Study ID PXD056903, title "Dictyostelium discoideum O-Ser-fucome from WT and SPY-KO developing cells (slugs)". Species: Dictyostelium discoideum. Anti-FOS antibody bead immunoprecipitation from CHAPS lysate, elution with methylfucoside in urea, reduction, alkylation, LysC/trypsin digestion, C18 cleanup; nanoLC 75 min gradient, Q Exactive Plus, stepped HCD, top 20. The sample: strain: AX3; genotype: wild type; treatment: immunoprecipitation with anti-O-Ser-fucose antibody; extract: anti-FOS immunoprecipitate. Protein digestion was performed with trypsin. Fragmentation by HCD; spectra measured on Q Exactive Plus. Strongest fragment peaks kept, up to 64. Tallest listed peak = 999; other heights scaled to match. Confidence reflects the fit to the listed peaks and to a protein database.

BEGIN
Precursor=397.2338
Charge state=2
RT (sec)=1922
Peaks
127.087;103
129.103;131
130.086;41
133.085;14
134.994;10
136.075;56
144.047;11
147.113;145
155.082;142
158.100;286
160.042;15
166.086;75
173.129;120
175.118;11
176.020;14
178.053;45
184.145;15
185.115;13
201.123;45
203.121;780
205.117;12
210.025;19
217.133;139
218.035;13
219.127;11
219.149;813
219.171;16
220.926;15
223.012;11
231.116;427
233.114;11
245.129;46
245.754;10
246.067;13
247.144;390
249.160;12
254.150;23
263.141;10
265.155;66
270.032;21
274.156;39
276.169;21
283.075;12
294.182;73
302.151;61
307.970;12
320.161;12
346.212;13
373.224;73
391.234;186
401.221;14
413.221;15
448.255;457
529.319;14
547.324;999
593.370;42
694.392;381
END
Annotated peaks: [(127.087, "int(GP-CO)"), (129.103, "y1-H2O"), (130.086, "y1-NH3"), (147.113, "y1"), (155.082, "int(GP)"), (217.133, "int(PF-CO)"), (219.149, "a2"), (245.129, "int(PF)"), (247.144, "b2"), (254.150, "int(VGP)"), (276.169, "y2-H2O"), (294.182, "y2"), (302.151, "int(GPF)"), (346.212, "b3"), (373.224, "y3-H2O"), (391.234, "y3"), (401.221, "int(FVGP)"), (448.255, "y4"), (547.324, "y5"), (694.392, "y6")]
Interpretation: VFVGPFK (secure)
Modifications: none
Chemical formula: C41H60N8O8
Monoisotopic mass: 792.4534 Da
Share of listed intensity explained: 65%
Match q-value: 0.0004
Taxon: Dictyostelium discoideum
Measured neutral mass: 792.453 Da
Residues whose order the peaks leave open: none